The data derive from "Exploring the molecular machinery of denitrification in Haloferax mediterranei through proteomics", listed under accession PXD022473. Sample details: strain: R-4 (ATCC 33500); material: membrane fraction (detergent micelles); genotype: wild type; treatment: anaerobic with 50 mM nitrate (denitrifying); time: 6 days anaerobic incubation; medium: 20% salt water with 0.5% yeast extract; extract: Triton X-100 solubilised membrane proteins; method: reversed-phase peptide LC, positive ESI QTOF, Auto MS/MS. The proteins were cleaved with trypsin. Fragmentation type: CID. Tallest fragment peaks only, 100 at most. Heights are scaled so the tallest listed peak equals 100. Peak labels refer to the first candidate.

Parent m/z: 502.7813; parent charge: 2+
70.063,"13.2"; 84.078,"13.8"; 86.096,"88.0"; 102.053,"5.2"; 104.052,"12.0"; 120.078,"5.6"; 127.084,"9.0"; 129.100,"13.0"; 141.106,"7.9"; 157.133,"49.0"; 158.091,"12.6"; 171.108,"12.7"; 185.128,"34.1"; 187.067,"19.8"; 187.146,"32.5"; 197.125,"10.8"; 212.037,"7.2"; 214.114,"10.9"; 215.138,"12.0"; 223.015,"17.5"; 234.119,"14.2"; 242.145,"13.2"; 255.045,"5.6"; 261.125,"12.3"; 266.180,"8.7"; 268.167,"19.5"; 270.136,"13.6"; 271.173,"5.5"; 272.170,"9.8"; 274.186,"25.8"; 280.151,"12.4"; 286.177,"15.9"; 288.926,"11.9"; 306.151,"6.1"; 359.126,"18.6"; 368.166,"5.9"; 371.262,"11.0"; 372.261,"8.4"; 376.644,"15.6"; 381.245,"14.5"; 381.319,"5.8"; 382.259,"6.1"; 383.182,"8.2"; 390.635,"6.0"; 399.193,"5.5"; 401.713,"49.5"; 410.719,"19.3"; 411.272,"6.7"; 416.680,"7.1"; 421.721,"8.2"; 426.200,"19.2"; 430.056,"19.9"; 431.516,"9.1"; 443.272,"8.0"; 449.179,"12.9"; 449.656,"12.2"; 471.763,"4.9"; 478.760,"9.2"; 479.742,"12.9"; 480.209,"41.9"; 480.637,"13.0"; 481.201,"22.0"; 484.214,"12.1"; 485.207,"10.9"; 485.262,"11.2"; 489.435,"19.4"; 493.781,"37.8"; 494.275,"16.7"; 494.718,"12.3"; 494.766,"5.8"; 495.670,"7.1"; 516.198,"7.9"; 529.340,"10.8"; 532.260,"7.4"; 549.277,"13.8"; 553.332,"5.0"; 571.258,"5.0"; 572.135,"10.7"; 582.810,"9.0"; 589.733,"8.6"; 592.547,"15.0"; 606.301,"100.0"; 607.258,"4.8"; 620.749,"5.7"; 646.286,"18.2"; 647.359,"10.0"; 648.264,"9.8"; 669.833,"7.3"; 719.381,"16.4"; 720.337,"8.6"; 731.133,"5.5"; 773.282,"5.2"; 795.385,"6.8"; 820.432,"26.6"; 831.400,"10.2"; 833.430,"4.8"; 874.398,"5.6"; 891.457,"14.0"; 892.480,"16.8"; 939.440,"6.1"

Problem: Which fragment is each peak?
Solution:
| m/z | ion |
|---|---|
| 549.277 | y(5) |
| 606.301 | y(6) |
| 719.381 | y(7) |
| 820.432 | y(8) |
| 410.719 | y(8)^2 |
| 891.457 | y(9) |
| 185.128 | b(2) |
| 286.177 | b(3) |
| 158.091 | y(1)-17 |
| 532.260 | y(5)-17 |
| 401.713 | y(8)-18^2 |
| 268.167 | b(3)-18 |
| 381.245 | b(4)-18 |
| 157.133 | a(2) |
| 493.781 | p-18^2 |
| 494.275 | p-17^2 |
| 86.096 | imm. L/I |
| 104.052 | imm. M |

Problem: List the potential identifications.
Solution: IATLGSVGMR (0.98)

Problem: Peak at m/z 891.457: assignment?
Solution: m/z 891.457 is labelled y(9), which refers to the last 9 residues (ATLGSVGMR), charge 1+.

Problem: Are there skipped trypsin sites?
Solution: Missed sites: 0.

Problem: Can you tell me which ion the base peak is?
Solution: m/z 606.301 is due to y(6), that is, the last 6 residues (GSVGMR), charge 1+.